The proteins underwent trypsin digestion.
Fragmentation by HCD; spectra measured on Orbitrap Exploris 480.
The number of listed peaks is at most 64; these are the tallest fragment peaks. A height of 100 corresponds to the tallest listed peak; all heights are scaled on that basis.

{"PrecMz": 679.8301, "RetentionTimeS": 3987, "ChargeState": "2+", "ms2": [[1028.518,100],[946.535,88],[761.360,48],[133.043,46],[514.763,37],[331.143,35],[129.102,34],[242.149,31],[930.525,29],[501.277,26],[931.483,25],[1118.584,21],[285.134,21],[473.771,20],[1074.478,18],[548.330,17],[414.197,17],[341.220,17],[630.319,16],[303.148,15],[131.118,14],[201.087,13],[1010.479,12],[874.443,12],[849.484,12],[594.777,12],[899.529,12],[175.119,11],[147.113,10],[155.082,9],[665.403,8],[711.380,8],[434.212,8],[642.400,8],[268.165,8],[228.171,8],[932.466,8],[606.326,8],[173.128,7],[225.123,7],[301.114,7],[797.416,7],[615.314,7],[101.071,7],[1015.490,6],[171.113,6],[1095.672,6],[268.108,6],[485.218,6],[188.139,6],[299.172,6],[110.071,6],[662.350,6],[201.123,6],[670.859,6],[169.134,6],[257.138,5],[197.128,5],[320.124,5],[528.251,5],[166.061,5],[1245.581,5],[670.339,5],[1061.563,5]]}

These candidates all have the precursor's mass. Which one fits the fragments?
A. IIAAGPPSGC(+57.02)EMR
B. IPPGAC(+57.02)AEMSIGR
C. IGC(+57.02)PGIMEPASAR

(C)
Count the b and y ions that match: 2 for A, 2 for B and 12 for C.

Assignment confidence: 0.99
Peak identities: immonium C(cam) at 133.043; b2 at 171.113; y1 at 175.119; internal PGI at 268.165; a3 at 303.148; b3 at 331.143; b5 at 485.218; y5 at 501.277; y10++ at 514.763; internal PGIME at 528.251; y11++ at 594.777; y6 at 630.319; y7 at 761.360; y8 at 874.443; y10 at 1028.518; y12 at 1245.581